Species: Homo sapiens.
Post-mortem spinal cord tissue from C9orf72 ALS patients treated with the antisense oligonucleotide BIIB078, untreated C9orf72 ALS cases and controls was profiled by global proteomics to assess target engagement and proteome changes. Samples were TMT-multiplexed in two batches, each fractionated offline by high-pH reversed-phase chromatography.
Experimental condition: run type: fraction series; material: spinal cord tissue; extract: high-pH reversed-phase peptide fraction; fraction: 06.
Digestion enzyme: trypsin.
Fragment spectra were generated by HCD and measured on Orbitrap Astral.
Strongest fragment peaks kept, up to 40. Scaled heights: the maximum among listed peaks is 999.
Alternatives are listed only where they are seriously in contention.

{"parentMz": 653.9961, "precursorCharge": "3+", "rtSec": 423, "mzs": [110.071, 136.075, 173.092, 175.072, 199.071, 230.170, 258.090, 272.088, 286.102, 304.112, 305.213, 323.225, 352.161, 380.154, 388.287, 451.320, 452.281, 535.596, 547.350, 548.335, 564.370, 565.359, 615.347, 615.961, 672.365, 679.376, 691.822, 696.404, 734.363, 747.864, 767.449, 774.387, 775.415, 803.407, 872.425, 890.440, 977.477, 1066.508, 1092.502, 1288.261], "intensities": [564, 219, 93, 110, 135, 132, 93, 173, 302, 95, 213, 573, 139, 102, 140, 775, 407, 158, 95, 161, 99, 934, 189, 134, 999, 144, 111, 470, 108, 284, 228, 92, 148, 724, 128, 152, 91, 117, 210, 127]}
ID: (tmtpro)-FYGMSSDTAMNK(tmtpro) [secure]
Modifications: a TMTpro tag on the N-terminus and a TMTpro tag on K12
Formula: C73[13C]14H136N16[15N]4O26S2
Mass error: -3.2 ppm
Explained intensity: 68%
Bonds covered: 11 of 11
Source protein: GMP reductase 1 (GMPR, P36959)
Location: 266-277
Termini: one end was not made by the enzyme
Residues whose order the peaks leave open: none
Ions assigned: 136.075 Imm-Y, 173.092 internal TA, 175.072 internal SS, 286.102 internal SDT-H2O, 304.112 internal SDT, 305.213 cleaved tag, 451.320 y1, 452.281 b1, 547.350 y2-H2O, 548.335 y2-NH3, 565.359 y2, 615.347 b2, 672.365 b3, 679.376 y3-NH3, 696.404 y3, 767.449 y4, 775.415 a4, 803.407 b4, 872.425 b5-H2O, 890.440 b5, 977.477 b6, 1092.502 b7